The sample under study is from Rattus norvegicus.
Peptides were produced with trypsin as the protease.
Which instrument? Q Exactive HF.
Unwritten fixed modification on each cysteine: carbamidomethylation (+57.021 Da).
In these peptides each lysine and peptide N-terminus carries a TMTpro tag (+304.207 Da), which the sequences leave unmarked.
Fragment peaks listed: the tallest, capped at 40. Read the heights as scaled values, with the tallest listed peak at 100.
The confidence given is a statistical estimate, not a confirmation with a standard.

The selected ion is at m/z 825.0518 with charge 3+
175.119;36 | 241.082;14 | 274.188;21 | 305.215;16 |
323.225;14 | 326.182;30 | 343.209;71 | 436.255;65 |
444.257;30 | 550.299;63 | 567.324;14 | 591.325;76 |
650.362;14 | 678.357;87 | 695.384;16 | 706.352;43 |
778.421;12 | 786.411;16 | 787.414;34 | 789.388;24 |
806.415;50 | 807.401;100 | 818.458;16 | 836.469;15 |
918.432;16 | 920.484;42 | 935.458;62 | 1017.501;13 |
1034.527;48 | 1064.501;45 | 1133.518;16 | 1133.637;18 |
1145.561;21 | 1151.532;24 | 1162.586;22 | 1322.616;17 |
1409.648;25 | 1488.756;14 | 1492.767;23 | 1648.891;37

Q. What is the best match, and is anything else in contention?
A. MNQQEESCQNLTDFTPAR (confident)

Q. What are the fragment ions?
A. y1+ at 175.119, whole tag at 305.215, y3-NH3+ at 326.182, y3+ at 343.209, b1+ at 436.255, y4+ at 444.257, b2+ at 550.299, y5+ at 591.325, a3+ at 650.362, b3+ at 678.357, y6+ at 706.352, a4+ at 778.421, b4-NH3+ at 789.388, b4+ at 806.415, y7+ at 807.401, b5-NH3+ at 918.432, y8+ at 920.484, b5+ at 935.458, y9-NH3+ at 1017.501, y9+ at 1034.527, b6+ at 1064.501, b7-H2O+ at 1133.518, y10-NH3+ at 1145.561, b7+ at 1151.532, y10+ at 1162.586, y11+ at 1322.616, y12+ at 1409.648

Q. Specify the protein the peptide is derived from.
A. Adherens junction-associated protein 1 (Ajap1, Q4W8E7), residues 323 to 340 (other genes whose proteins hold it: 1).

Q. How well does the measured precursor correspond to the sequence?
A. The mass error is +0.1 ppm, as the calculated m/z is 825.0517.

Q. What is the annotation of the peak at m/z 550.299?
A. m/z 550.299 = b2+; the first 2 residues (MN), charge 1+.